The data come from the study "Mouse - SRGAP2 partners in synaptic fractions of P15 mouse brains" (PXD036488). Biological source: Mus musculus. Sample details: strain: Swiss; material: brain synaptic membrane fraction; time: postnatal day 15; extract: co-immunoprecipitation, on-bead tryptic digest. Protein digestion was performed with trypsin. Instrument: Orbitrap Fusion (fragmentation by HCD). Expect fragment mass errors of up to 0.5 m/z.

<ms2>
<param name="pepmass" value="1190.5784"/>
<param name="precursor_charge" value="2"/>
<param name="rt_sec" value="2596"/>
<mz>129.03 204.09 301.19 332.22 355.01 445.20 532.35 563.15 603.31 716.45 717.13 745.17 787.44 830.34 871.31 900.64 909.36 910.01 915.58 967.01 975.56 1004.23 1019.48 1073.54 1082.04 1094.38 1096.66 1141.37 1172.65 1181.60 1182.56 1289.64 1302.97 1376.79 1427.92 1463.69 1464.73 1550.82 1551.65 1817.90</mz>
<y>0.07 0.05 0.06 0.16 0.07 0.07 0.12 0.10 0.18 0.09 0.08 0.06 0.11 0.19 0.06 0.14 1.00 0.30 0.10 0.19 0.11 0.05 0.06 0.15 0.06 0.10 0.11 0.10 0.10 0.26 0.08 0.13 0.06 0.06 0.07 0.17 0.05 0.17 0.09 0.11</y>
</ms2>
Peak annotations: 332.22 = y(3) +GKK, 445.20 = y(4) +L, 532.35 = y(5) +S, 603.31 = y(6) +A, 716.45 = y(7) +L, 787.44 = y(8) +A, 915.58 = y(9) +Q, 1073.54 = y(11) +SA, 1289.64 = y(13) +TD, 1376.79 = y(14) +S, 1463.69 = y(15) +S, 1550.82 = y(16) +S, 1817.90 = y(19) +PGL, 909.36 = y(19)(2+), 967.01 = y(20)(2+) +D, 1096.66 = y(23)(2+) +GSD, 563.15 = b(6), 717.13 = b(8) +PG, 830.34 = b(9) +L, 1004.23 = b(11) +SS, 129.03 = y(1)-H2O, 900.64 = y(19)-H2O(2+), 1181.60 = prec-H2O(2+), 1464.73 = y(15) isotope, 1551.65 = y(16) isotope
Possible identities:
* TSGSDDPGLSSSTDSAQALASLGKK: very high
Calculated mass: 2379.1401 Da
Error: +0.9 ppm
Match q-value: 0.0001
Protein's organism: Mus musculus
Order not fixed by the main ion series: T1-S2, G3-D5, P7-G8, T13-D14, S15-A16, G23-K25